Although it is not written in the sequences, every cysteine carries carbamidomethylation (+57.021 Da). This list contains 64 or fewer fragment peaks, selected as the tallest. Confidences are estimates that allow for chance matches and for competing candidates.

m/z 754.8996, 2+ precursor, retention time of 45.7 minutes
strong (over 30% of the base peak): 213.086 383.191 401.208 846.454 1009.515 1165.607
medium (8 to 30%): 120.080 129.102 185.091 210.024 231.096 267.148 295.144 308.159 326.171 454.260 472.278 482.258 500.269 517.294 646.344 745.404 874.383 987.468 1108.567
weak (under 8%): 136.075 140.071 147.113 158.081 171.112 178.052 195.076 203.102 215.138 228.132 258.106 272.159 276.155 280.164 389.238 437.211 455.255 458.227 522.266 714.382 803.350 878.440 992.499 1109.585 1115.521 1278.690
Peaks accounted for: y1-H2O (129.102); immonium Y (136.075); y1 (147.113); internal LG (171.112); a2 (203.102); b2-H2O (213.086); internal TL (215.138); b2 (231.096); internal EQ (258.106); internal TLG (272.159); y2 (276.155); b3-H2O (326.171); b4-H2O (383.191); y3 (389.238); b4 (401.208); a5 (472.278); b5-H2O (482.258); b5 (500.269); y4 (517.294); y5 (646.344); y6 (745.404); y7 (846.454); b9 (992.499); y8 (1009.515); y9 (1108.567); y10 (1165.607); y11 (1278.690)
Assignment: ETLGVYTVEQLEK
Estimated confidence: 99%
Mods: none | Error: +5.1 ppm | Matched intensity: 73% | Species: Amycolatopsis mediterranei | Measured neutral mass: 1507.785 Da | Stretches of unproven order: E1-T2
Likely interfering peptide: FFVQLASEADPER/2 at m/z 754.87, with b2 (295.144); b4 (522.266); y7 (803.350); y8 (874.383); y9 (987.468)

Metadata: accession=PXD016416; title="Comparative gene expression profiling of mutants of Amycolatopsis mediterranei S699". The origin of the sample is Amycolatopsis mediterranei S699. Experimental condition: material: cells. The proteins were cleaved with trypsin. Spectra were acquired on Q Exactive.